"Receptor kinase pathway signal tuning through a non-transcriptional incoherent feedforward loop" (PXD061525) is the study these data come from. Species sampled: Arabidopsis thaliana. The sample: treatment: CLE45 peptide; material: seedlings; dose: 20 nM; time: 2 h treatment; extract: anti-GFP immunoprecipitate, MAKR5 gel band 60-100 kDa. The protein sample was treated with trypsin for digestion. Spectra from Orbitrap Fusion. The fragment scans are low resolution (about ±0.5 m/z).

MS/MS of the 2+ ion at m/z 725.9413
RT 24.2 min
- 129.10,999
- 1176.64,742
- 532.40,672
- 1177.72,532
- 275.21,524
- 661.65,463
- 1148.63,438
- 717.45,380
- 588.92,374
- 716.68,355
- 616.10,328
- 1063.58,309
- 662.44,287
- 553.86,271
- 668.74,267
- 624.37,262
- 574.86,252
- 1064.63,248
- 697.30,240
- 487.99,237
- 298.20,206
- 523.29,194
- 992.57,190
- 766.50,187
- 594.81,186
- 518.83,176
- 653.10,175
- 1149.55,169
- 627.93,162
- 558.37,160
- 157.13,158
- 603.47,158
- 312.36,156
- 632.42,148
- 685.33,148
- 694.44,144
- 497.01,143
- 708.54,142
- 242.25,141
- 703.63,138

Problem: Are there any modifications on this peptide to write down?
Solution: Negative.

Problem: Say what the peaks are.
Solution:
275.21 → y2
685.33 → y6
624.37 → b5
766.50 → b7
992.57 → b9
497.01 → b9++
1063.58 → b10
532.40 → b10++
1176.64 → b11
588.92 → b11++
653.10 → b12++
129.10 → a1 or y1-H2O
716.68 → p-H2O++
1064.63 → b10 isotope
1177.72 → b11 isotope

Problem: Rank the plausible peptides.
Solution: RPLKEAAPEAIKK, firm, 99%

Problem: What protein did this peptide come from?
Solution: GLABROUS1 enhancer-binding protein-like (GEBPL, Q9SB42), residues 99 to 111 (other genes whose proteins hold it: 2).

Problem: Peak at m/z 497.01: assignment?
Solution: Assignment for m/z 497.01: b9++, i.e. the first 9 residues (RPLKEAAPE), charge 2+.